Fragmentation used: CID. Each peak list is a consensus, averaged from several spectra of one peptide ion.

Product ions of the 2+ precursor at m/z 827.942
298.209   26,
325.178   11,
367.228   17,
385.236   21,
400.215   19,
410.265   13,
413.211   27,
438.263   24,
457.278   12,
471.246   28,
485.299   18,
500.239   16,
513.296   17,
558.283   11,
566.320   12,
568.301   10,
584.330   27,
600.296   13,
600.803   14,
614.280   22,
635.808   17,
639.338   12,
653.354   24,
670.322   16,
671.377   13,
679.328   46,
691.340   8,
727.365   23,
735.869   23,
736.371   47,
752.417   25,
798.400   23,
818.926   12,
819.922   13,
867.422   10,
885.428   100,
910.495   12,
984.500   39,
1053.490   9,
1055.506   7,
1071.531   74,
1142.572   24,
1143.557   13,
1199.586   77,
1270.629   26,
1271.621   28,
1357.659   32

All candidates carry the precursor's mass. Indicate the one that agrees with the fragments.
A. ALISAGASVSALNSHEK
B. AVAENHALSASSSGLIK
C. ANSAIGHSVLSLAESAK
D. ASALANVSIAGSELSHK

Candidate A, ALISAGASVSALNSHEK.

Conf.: 0.99
Fragment annotation: 298.209 = b3; 367.228 = b4-H2O; 385.236 = b4; 413.211 = y3; 438.263 = b5-H2O; 485.299 = a6; 500.239 = y4; 513.296 = b6; 566.320 = b7-H2O; 584.330 = b7; 600.296 = y12(2+); 600.803 = y12(2+) M+1; 614.280 = y5; 635.808 = y13(2+); 653.354 = b8-H2O; 670.322 = y14-H2O(2+); 679.328 = y14(2+); 727.365 = y6; 735.869 = y15(2+); 752.417 = b9-H2O; 798.400 = y7; 818.926 = p-H2O(2+); 867.422 = y8-H2O; 885.428 = y8; 910.495 = b11-H2O; 984.500 = y9; 1071.531 = y10; 1142.572 = y11; 1143.557 = y11 M+1; 1199.586 = y12; 1270.629 = y13; 1271.621 = y13 M+1; 1357.659 = y14